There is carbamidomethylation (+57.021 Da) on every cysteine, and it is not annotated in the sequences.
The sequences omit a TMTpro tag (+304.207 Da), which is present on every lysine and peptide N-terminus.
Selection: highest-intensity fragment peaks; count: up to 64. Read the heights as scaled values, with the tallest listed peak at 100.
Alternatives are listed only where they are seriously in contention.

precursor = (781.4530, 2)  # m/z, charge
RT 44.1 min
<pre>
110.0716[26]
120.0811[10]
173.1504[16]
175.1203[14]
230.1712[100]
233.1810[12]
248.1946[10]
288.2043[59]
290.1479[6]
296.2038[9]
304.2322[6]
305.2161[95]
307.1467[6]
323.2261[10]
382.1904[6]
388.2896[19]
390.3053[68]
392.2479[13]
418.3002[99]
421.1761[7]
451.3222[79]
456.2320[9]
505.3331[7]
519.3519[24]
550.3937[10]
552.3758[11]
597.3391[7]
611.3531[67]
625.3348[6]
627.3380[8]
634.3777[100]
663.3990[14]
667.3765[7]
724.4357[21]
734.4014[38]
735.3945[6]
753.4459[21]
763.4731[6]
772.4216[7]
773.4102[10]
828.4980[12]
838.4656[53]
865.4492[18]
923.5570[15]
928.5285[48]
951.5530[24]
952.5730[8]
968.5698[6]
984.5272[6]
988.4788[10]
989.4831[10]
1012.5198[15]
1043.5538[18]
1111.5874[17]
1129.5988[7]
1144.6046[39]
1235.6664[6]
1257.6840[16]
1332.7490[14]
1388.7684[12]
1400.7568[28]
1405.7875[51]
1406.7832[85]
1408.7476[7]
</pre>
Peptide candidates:
1) ITDFGLCK, fair, 65%
2) LTDFGLCK, speculative, 30%
Leucine and isoleucine cannot be told apart here.
Observed mass: 1560.891 Da
Fragment ions for the leading candidate: immonium F 120.0811; intact tag 305.2161; a1 390.3053; b1 418.3002; int TDFG 421.1761; y1 451.3222; b2 519.3519; y2 611.3531; b3 634.3777; y3 724.4357; b5 838.4656; a6 923.5570; y5 928.5285; b6 951.5530; y6 1043.5538; b7 1111.5874; y7 1144.6046

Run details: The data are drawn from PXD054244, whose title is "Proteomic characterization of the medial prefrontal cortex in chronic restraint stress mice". Sample organism: Mus musculus. Conditions of this sample: material: medial prefrontal cortex. Proteolysis: trypsin. Recorded on Orbitrap Fusion Lumos.